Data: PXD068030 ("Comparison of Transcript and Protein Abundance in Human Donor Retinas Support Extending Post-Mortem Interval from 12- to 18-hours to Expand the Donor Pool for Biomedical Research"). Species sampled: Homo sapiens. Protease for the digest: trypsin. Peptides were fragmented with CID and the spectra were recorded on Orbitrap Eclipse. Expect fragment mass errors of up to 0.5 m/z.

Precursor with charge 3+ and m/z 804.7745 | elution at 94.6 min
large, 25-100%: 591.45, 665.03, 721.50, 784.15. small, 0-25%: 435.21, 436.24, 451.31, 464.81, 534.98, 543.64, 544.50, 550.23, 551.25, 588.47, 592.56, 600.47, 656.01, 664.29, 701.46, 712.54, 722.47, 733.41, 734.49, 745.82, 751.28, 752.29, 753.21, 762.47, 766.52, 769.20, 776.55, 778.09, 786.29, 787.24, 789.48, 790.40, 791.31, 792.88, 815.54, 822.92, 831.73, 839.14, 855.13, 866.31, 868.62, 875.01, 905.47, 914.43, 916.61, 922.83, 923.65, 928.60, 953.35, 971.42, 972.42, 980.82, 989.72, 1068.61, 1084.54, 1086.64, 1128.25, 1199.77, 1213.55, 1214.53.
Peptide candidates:
- [TMTpro]-AVLLNLGTIELYGSNDPYR (99%)
Modifications: a TMTpro tag on the N-terminus
Chemical formula: C103[13C]7H175N25[15N]2O33
Precursor mass error: -0.2 ppm
Bonds covered: 12 of 18
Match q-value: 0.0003
From protein: Syntaxin-binding protein 5 (STXBP5, Q5T5C0)
Organism: Homo sapiens
Precursor neutral mass: 2411.302 Da
Labelled peaks: 721.50 = b11++ | 665.03 = b10++ | 591.45 = b9-H2O++ | 971.42 = y8 | 435.21 = y3 | 600.47 = b9++ | 751.28 = y6 | 831.73 = b13++ | 550.23 = y4 | 664.29 = y5 | 656.01 = b10-H2O++ | 1213.55 = y10 | 1084.54 = y9 | 815.54 = b5 | 972.42 = y8 13C | 752.29 = y6 13C | 875.01 = b14++ | 1199.77 = b9 | 928.60 = b6 | 701.46 = b4 | 1086.64 = b8 | 588.47 = b3 | 436.24 = y3 13C | 1214.53 = y10 13C | 551.25 = y4 13C | 953.35 = y8-H2O